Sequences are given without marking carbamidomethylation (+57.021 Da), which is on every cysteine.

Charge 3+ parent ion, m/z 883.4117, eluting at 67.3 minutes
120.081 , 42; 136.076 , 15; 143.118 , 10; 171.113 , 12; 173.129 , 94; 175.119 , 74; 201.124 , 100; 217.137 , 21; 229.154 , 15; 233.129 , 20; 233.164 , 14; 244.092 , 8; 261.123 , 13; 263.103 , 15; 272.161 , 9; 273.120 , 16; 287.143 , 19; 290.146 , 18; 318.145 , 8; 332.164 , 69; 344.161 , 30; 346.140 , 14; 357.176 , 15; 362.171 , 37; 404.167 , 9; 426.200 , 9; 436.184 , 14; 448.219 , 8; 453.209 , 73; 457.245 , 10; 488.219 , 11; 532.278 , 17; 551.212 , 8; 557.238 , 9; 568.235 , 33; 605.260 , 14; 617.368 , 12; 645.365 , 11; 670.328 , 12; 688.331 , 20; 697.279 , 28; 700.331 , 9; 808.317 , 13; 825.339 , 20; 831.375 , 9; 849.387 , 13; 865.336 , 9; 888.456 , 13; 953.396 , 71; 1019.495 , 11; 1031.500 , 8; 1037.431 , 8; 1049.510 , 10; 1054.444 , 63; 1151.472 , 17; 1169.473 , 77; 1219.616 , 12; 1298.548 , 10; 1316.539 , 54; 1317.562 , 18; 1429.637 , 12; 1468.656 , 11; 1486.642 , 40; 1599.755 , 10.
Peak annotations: 175.119 [y(1)] | 290.146 [y(2)] | 453.209 [y(3)] | 568.235 [y(4)] | 697.279 [y(5)] | 825.339 [y(6)] | 953.396 [y(8)] | 1054.444 [y(9)] | 1169.473 [y(10)] | 1316.539 [y(11)] | 1486.642 [y(13)] | 201.124 [b(2)] | 332.164 [b(3)] | 688.331 [b(7)] | 273.120 [y(2)-NH3] | 436.184 [y(3)-NH3] | 551.212 [y(4)-NH3] | 808.317 [y(6)-NH3] | 404.167 [y(6)-H2O++] | 865.336 [y(7)-NH3] | 670.328 [b(7)-H2O] | 173.129 [a(2)] | 143.118 [int IG-CO] | 171.113 [int IG] | 233.129 [int PY-CO] | 244.092 [int GGE] | 261.123 [int PY] | 263.103 [int FD] | 272.161 [int TLG] | 344.161 [int PYT-H2O] | 357.176 [int IGGE] | 362.171 [int PYT] | 532.278 [int PYTLG] | 645.365 [int PYTLGL] | 120.081 [Imm-F] | 136.076 [Imm-Y]
Proposed peptide: TVMIGGEPYTLGLFDTAGQEDYDR - confident
Formula: C116H174N28O41S
Calculated monoisotopic mass: 2647.2112 Da
Error: +0.8 ppm
Intensity explained: 78%
Bond coverage: 14 of 23
Protein's organism: Homo sapiens
Order not fixed by the main ion series: T1-V2, I4-E7, P8-L11, G12-L13, A17-G18

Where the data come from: Organism(s): Homo sapiens. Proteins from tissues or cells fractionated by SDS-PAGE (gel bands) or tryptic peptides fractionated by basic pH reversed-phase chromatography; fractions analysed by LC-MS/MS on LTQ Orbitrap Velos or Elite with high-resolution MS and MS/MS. The sample: clinical group: histologically normal; time: adult; material: monocytes; extract: basic reversed-phase peptide fractionation; method: basic reversed-phase fractionation, LTQ Orbitrap Elite; fraction: 24. The fragments were produced by HCD.